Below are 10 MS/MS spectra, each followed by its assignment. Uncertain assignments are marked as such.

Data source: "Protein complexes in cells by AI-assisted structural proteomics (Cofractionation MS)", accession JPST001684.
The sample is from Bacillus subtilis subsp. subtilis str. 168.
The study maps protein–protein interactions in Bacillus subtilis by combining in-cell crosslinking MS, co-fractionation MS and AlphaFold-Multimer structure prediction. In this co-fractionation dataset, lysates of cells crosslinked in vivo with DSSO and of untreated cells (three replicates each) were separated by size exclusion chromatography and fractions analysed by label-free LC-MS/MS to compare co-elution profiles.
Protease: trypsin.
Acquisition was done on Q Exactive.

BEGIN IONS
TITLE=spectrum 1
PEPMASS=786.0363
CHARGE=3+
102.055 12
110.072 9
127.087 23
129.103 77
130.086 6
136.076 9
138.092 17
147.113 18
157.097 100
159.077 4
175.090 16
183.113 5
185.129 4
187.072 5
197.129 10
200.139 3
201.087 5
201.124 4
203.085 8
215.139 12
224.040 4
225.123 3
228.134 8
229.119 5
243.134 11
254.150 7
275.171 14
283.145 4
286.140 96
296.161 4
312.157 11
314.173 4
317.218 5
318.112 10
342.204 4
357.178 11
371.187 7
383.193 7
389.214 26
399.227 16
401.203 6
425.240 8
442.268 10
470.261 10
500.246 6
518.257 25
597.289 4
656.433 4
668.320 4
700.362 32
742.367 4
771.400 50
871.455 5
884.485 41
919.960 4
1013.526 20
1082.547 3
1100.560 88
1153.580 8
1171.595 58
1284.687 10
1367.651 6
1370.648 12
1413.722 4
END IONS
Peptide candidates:
1. AMDAEAGVMISASHNPVQDN(deam)GIK [50%]
2. something unlisted [50%]
Explained peaks: y1-18 = 129.10; y1 = 147.11; a2 = 175.09; immonium E = 102.06; b3 = 318.11; immonium H = 110.07; b2 = 203.09; y1-17 = 130.09; y13 = 1367.65; y8 = 871.46; y3 = 317.22; y18(2+) = 919.96

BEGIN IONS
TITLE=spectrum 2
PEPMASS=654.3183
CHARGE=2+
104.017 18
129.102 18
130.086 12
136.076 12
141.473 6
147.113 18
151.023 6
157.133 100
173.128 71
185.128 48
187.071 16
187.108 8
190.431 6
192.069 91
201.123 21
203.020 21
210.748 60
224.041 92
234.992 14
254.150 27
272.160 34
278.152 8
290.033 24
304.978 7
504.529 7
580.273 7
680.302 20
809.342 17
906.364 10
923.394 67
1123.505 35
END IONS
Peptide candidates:
1. ALSLNET(-h2o)DGFMK [55%]
2. ALSLNETD(-h2o)GFMK [30%]
3. something unlisted [15%]
The doubt is over which residue is modified.
Explained peaks (best match): a2 = 157.13; internal-LS-28 = 173.13; y8 = 923.39; b2 = 185.13; y10 = 1123.51; b3 = 272.16; b3-18 = 254.15; internal-LS = 201.12; y6 = 680.30; y1-18 = 129.10; y1 = 147.11; y7 = 809.34; y1-17 = 130.09; y8-17 = 906.36; y2 = 278.15

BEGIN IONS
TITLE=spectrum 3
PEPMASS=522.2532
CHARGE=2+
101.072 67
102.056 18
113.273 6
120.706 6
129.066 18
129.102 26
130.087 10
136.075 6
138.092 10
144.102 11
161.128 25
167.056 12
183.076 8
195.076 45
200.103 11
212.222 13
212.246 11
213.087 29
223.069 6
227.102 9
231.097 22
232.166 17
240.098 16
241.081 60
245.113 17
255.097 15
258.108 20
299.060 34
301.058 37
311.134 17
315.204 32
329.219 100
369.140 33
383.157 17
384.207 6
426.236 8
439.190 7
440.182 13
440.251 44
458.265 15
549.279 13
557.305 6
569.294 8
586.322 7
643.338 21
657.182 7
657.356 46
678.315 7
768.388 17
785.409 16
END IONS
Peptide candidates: unknown

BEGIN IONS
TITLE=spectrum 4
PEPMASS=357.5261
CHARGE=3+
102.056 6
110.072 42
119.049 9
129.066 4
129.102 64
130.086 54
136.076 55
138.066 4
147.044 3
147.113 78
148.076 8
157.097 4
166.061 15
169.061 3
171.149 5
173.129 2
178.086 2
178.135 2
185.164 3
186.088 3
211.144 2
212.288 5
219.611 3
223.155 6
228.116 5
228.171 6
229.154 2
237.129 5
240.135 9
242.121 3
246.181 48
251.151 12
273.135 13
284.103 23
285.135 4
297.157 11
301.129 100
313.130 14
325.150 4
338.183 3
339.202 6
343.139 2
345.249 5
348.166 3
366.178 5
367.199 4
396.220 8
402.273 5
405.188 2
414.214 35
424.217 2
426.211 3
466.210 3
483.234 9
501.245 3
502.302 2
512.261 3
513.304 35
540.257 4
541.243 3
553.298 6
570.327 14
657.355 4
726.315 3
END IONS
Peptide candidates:
1. YHLSGE(-h2o)GVVK [90%]
Molecular formula: C49H75N13O14
Bonds covered: 8 of 9
Order not fixed by the main ion series: Y1-H2
Explained peaks: b2 = 301.13; y1 = 147.11; y1-18 = 129.10; immonium Y = 136.08; y1-17 = 130.09; y2 = 246.18; immonium H = 110.07; b3 = 414.21; y5 = 513.30; y6 = 570.33; a2 = 273.14; internal-HL = 251.15; b4-18 = 483.23; internal-HL-28 = 223.16; y2-18 = 228.17; y6-17 = 553.30; y4 = 402.27; y3 = 345.25; internal-GE(-h2o)GV = 325.15; y7 = 657.36; b5-18 = 540.26; internal-GV = 157.10; internal-E(-h2o)GVV = 367.20; internal-HLS = 338.18; b7 = 726.32; b4-18(2+) = 242.12; internal-GE(-h2o) = 169.06; b4 = 501.25; y2-17 = 229.15; y3(2+) = 173.13

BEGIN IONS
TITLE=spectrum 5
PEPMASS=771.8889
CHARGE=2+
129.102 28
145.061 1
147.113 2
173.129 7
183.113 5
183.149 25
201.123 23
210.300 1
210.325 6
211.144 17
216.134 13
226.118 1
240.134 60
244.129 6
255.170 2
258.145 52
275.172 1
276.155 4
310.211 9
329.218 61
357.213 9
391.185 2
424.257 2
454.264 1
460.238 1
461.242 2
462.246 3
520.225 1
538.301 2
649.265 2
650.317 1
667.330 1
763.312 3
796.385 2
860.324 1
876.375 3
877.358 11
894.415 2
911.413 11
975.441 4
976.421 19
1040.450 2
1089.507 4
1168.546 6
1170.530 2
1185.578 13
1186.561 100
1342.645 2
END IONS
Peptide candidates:
1. ISGVPIVNNEEDQ(deam)K [98%]
Molecular formula: C65H107N17O26
Bonds covered: 12 of 13
Order not fixed by the main ion series: I1-S2
Explained peaks: y10 = 1186.56; a4 = 329.22; b3-18 = 240.13; b3 = 258.15; y1-18 = 129.10; internal-PI-28 = 183.15; b2 = 201.12; y8 = 976.42; internal-PI = 211.14; y7 = 877.36; b4 = 357.21; internal-VPI = 310.21; a2 = 173.13; internal-SGV = 244.13; y10-18 = 1168.55; b2-18 = 183.11; y2 = 276.16; y9 = 1089.51; y6 = 763.31; y12 = 1342.65; y1 = 147.11; y5 = 649.27; internal-PIVN = 424.26; y3 = 391.19; internal-PIVNN = 538.30; y7-17 = 860.32; y4 = 520.23; internal-SGV-18 = 226.12; internal-SG = 145.06; b5 = 454.26

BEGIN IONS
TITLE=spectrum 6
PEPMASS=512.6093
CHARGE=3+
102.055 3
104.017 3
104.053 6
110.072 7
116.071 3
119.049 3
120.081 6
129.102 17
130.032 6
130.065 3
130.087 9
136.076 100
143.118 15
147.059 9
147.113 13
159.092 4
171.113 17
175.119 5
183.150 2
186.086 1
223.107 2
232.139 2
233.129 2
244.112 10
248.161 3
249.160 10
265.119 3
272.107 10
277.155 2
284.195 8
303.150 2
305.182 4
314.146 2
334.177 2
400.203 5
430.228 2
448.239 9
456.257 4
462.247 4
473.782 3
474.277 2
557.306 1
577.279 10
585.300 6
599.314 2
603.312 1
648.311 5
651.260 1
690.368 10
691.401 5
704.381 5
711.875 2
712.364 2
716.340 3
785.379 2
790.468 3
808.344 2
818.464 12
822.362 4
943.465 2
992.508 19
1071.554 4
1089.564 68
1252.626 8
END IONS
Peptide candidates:
1. LGLYPC[+71.0371]KLEE[+14.0157]GTK [40%]
2. something unlisted [60%]
Explained peaks: immonium Y = 136.08; y9 = 1089.56; y8 = 992.51; y1-18 = 129.10; b2 = 171.11; a2 = 143.12; y1 = 147.11; y7 = 818.46; internal-PC[+71.0371] = 272.11; internal-LY-28 = 249.16; y6 = 690.37; y5 = 577.28; internal-PC[+71.0371]-28 = 244.11; y4 = 448.24; y1-17 = 130.09; b3 = 284.20; y10 = 1252.63; internal-PC[+71.0371]K = 400.20; b9-17 = 1071.55; y3 = 305.18; immonium E = 102.06; y2 = 248.16; y2-17(2+) = 116.07; internal-GLY = 334.18; y4-18 = 430.23; internal-C[+71.0371]K = 303.15; internal-LY = 277.16; y12(2+) = 711.88

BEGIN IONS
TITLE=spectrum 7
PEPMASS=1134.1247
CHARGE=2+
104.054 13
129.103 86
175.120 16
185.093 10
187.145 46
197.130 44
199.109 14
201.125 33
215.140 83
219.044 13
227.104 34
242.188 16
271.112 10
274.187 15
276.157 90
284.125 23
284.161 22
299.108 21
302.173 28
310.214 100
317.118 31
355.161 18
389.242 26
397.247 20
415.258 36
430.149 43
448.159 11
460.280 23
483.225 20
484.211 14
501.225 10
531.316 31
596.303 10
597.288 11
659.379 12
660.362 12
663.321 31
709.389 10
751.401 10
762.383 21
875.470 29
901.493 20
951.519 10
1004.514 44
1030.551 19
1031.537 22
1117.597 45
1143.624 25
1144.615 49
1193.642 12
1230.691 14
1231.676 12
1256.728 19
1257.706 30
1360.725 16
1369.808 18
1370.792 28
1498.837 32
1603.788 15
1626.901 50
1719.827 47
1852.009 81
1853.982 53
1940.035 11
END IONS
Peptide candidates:
1. ITLSPEGAQLLLEEIQ(deam)AALKE [45%]
2. ITLSPEGAQ(deam)LLLEEIQAALKE [35%]
3. something unlisted [20%]
The doubt is over which residue is modified.
Explained peaks (best match): b3-18 = 310.21; y2 = 276.16; b2 = 215.14; y15 = 1626.90; y10 = 1144.62; a2 = 187.15; b2-18 = 197.13; b4 = 415.26; internal-PE = 227.10; internal-LS = 201.13; y13 = 1498.84; y5 = 531.32; y11 = 1257.71; internal-TLS = 302.17; y12 = 1370.79; y3 = 389.24; internal-PEG = 284.13; y4 = 460.28; internal-TLS-18 = 284.16; y9 = 1031.54; internal-PEGAQ = 483.23; b4-18 = 397.25; internal-PEGA = 355.16; internal-LK = 242.19; internal-PE-28 = 199.11; y6 = 660.36; y18 = 1940.04; b8-18 = 751.40; internal-EEIQ(deam) = 501.23; internal-PEGAQL = 596.30; internal-SP = 185.09

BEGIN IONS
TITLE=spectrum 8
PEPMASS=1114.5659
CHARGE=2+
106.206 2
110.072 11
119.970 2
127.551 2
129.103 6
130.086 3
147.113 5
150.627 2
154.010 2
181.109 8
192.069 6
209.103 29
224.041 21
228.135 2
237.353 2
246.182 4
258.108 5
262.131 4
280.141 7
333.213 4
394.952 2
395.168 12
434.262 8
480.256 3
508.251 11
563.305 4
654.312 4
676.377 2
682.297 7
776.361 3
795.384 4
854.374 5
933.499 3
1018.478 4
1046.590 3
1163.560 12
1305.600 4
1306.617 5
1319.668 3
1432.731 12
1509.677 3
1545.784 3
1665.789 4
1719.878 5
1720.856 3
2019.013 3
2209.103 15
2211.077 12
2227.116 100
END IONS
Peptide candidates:
1. HAADLC[+71.0371]INGNTIQEIETSVK at M+1 [90%]
Explained peaks: prec = 2227.12; b2 = 209.10; b4 = 395.17; y13 = 1432.73; immonium H = 110.07; b5 = 508.25; a2 = 181.11; y4 = 434.26; b6 = 682.30; b3 = 280.14; y1-18 = 129.10; y1 = 147.11; internal-AAD = 258.11; y15 = 1719.88; y5 = 563.31; b7 = 795.38; y3 = 333.21; b3-18 = 262.13; y2 = 246.18; a5 = 480.26; y1-17 = 130.09; y8 = 933.50; b14(2+) = 776.36; y18 = 2019.01

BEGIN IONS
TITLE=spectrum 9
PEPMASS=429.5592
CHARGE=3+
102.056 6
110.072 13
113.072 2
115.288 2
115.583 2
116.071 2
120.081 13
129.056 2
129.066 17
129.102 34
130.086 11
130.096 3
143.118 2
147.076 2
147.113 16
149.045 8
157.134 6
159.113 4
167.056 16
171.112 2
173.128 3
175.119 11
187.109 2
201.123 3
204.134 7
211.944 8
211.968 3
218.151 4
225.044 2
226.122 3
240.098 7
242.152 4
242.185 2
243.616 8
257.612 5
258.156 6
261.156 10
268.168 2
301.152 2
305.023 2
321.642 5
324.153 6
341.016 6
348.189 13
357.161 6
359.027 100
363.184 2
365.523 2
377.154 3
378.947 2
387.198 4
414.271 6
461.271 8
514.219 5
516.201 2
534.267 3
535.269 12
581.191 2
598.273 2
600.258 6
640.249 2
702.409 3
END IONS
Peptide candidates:
1. RM(diox)GHAGAIISGGK [85%]
2. something unlisted [15%]
Molecular formula: C52H91N19O17S
Bonds covered: 9 of 12
Order not fixed by the main ion series: R1-H4
Explained peaks: y1-18 = 129.10; y1 = 147.11; y4 = 348.19; immonium H = 110.07; y1-17 = 130.09; y3 = 261.16; y5 = 461.27; y2 = 204.13; b7(2+) = 357.16; b6(2+) = 321.64; b4 = 514.22; b4(2+) = 257.61; y8 = 702.41; y2-17 = 187.11

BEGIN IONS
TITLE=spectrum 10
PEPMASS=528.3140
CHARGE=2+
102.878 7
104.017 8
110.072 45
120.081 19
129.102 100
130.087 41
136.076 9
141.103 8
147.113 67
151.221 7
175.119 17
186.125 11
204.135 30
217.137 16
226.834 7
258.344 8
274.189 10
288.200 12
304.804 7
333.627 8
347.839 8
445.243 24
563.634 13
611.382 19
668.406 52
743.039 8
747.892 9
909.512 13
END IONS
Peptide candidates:
1. IR(me)DVIGPSGK [25%]
2. IRD(me)VIGPSGK [15%]
3. something unlisted [60%]
The doubt is over which residue is modified.
Explained peaks (best match): y1-18 = 129.10; y1 = 147.11; b6 = 668.41; y1-17 = 130.09; y2 = 204.14; y5 = 445.24; b5 = 611.38; b9 = 909.51; y2-18 = 186.13